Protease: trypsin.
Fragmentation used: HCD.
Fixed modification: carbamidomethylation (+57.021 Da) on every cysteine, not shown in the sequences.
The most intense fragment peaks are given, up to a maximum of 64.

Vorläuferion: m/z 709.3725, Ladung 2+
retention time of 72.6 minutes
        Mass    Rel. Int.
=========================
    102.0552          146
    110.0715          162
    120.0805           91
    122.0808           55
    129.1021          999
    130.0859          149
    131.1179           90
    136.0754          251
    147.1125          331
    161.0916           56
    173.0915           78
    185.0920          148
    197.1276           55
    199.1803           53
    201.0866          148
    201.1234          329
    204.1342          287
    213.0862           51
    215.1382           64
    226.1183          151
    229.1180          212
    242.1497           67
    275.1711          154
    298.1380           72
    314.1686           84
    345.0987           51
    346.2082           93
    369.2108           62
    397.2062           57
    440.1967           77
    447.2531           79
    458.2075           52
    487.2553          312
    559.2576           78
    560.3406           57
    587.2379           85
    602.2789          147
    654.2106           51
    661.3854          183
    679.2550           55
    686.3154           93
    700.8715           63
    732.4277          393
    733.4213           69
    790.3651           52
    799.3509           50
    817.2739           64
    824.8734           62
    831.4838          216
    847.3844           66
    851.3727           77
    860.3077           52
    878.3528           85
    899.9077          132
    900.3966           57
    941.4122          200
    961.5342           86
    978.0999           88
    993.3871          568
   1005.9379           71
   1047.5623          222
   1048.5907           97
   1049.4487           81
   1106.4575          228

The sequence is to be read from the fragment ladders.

The neutral mass is 1416.730 Da for the 2+ precursor at m/z 709.3725.

y-ion ladder, read starting at the C-terminus, from H2O plus a proton (19.018):
y1 147.1125: +128.0947 = K
y2 204.1342: +57.0217 = G
y3 275.1711: +71.0369 = A
y4 346.2082: +71.0371 = A
y5 447.2531: +101.0449 = T
y6 560.3406: +113.0875 = L/I
y7 661.3854: +101.0448 = T
y8 732.4277: +71.0423 = A
y9 831.4838: +99.0561 = V
y11 1047.5623: +216.0785 = a gap that may be D + T, or E + S (this step gives no order)
Remaining mass between the last y ion and MH+: 370.18 = a gap that this step does not resolve

In the b series, reading runs from the N-terminus and begins at a proton (1.007):
b(n) 458.2075: +457.2002 = a gap that this step does not resolve
b(n) 686.3154: +228.1079 = a gap that may be D + L/I, or E + V, or M + P (this step gives no order)

Between the cleavages of b 458.2075 and y 1047.5623, by the precursor mass: 87.02 = S
Between the cleavages of b 458.2075 and y 831.4838, by the precursor mass: 129.05 = E

Result: (370.18 Da)SEVATLTAAGK, incomplete where a mass is shown. Any L could be I.

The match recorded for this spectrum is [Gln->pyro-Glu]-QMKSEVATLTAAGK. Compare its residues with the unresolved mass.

370.18: [Gln->pyro-Glu]-QMK, 370.167 by calculation
Total: 1416.728 Da calculated, 1416.730 Da from the precursor.

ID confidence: very high, 99%
Ion assignments: 147.1125 is y1, 204.1342 is y2, 275.1711 is y3, 346.2082 is y4, 447.2531 is y5, 560.3406 is y6, 661.3854 is y7, 732.4277 is y8, 831.4838 is y9, 1047.5623 is y11, 458.2075 is b4, 686.3154 is b6, 129.1021 is y1-H2O, 130.0859 is y1-NH3, 440.1967 is b4-H2O, 102.0552 is immonium E